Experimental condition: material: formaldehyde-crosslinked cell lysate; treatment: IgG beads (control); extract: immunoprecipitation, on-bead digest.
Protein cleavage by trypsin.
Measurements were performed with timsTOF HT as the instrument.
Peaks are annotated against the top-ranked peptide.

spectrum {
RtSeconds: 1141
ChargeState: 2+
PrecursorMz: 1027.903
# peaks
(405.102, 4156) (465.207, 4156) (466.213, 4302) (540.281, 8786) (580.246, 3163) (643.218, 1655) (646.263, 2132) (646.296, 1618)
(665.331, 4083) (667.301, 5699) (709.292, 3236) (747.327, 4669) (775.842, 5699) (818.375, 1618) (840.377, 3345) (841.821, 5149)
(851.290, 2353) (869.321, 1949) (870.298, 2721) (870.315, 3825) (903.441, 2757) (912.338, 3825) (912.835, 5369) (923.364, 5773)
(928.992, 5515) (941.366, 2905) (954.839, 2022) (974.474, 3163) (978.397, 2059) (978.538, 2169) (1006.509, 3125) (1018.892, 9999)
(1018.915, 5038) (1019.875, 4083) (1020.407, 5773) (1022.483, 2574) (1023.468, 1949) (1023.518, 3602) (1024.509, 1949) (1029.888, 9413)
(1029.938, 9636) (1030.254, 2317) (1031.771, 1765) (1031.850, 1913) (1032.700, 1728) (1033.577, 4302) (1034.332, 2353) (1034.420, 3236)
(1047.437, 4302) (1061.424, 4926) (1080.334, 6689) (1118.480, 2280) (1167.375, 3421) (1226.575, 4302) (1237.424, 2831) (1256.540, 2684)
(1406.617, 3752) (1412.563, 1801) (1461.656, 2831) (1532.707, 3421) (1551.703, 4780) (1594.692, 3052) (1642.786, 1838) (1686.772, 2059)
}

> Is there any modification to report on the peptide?
Yes, it bears carbamidomethylation on C5, carbamidomethylation on C8, carbamidomethylation on C11 and carbamidomethylation on C15.

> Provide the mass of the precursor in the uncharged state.
With 1.00728 as the proton mass, (m/z − 1.00728) × 2 = 2053.791 Da.

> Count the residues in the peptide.
The peptide has 17 residues.

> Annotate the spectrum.
465.207 = y4 | 580.246 = y5 | 709.292 = y6 | 869.321 = y7 | 1237.424 = y10 | 841.821 = y14++ | 646.296 = b5 | 747.327 = b6 | 818.375 = b7 | 978.397 = b8 | 954.839 = b16++ | 851.290 = y7-H2O | 1018.892 = precursor-H2O++

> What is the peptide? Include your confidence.
KEDLC[Carbamidomethyl]TAC[Carbamidomethyl]HAC[Carbamidomethyl]EDAC[Carbamidomethyl]SK [very high, 99%]